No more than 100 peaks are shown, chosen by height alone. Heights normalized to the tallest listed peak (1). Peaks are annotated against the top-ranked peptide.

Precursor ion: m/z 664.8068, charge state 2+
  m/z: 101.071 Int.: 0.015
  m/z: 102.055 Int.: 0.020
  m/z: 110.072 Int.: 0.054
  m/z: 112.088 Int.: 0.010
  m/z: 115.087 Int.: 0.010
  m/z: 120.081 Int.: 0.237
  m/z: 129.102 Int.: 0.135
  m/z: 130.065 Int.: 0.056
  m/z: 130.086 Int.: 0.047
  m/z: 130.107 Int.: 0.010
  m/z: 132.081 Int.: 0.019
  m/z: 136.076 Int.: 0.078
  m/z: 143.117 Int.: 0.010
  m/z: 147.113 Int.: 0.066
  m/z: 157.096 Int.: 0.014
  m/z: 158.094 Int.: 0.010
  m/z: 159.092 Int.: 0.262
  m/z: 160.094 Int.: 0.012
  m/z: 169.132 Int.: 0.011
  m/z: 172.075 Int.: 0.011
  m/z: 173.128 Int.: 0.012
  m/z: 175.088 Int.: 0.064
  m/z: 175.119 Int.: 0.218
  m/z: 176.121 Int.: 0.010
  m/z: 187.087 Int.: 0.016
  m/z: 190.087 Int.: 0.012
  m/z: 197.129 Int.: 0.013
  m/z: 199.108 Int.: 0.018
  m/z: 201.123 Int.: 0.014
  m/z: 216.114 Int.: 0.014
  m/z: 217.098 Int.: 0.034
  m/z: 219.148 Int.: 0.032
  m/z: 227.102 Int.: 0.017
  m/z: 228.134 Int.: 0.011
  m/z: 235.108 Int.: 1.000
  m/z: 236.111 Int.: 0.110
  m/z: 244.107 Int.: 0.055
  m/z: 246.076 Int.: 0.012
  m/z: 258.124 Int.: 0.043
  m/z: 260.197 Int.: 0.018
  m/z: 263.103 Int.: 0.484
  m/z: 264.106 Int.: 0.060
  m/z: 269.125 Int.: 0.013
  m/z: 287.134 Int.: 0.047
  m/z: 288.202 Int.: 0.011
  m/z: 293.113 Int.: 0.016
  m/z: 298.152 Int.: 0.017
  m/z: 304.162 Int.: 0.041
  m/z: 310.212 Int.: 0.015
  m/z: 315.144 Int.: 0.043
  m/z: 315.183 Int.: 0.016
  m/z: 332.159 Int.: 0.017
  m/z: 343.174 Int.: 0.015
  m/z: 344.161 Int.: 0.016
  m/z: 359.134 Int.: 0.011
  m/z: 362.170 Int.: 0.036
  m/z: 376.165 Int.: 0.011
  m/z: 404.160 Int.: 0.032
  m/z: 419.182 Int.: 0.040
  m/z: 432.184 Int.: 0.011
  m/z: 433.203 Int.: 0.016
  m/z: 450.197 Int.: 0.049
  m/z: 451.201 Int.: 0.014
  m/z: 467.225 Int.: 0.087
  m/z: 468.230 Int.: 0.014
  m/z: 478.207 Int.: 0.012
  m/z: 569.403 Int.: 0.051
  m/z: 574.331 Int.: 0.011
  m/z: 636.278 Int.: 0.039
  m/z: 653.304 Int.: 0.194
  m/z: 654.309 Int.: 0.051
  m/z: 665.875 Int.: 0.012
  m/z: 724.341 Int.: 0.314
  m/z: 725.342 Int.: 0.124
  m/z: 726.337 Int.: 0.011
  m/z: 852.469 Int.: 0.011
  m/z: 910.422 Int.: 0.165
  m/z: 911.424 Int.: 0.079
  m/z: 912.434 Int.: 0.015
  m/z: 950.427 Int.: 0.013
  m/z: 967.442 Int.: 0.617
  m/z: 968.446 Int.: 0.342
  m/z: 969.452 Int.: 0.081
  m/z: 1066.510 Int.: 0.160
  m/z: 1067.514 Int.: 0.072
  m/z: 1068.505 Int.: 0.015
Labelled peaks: y1+ (175.119), y2+ (304.162), y3+ (467.225), y4+ (653.304), y5+ (724.341), y6+ (910.422), y7+ (967.442), y8+ (1066.510), b2+ (263.103), b3+ (362.170), y1-NH3+ (158.094), y2-NH3+ (287.134), y3-NH3+ (450.197), y4-NH3+ (636.278), b3-H2O+ (344.161), a2+ (235.108), internal VG-CO (129.102), internal VG (157.096), internal GW-CO (216.114), internal GW (244.107), internal WA (258.124), internal YE (293.113), internal GWA (315.144), internal VGW (343.174), immonium E (102.055), immonium R-NH3 (112.088), immonium F (120.081), immonium Y (136.076), immonium W (159.092), internal VG-CO isotope (130.107), immonium W isotope (160.094), y1+ isotope (176.121), a2+ isotope (236.111), b2+ isotope (264.106), y3-NH3+ isotope (451.201), y3+ isotope (468.230), y4+ isotope (654.309), y5+ isotope (725.342), y6+ isotope (911.424), y6+ 2nd isotope (912.434), y7+ isotope (968.446), y7+ 2nd isotope (969.452), y8+ isotope (1067.514)
Sequence: DFVGWAWYER
Confidence: very strong
Other candidates: none in contention
Modified residues: none | Chemical formula: C65H81N15O16 | Calculated mass: 1327.5986 Da | Intensity explained: 85% | Bond coverage: 8 of 9 | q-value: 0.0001 | Protein: Beta-glucuronidase (DPMN_007002, A0A9D4MWH5) | Location: 99-108 | Precursor neutral mass: 1327.599 Da | Order not shown by the fragments: D1-F2

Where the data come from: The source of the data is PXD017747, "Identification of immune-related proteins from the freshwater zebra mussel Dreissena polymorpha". The sample originates from Dreissena polymorpha. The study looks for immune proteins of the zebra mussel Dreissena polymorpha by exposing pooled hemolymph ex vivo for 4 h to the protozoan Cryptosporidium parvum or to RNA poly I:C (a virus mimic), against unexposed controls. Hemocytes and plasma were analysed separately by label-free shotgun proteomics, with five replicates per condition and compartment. The digest was prepared with trypsin. MS instrument: Q Exactive HF.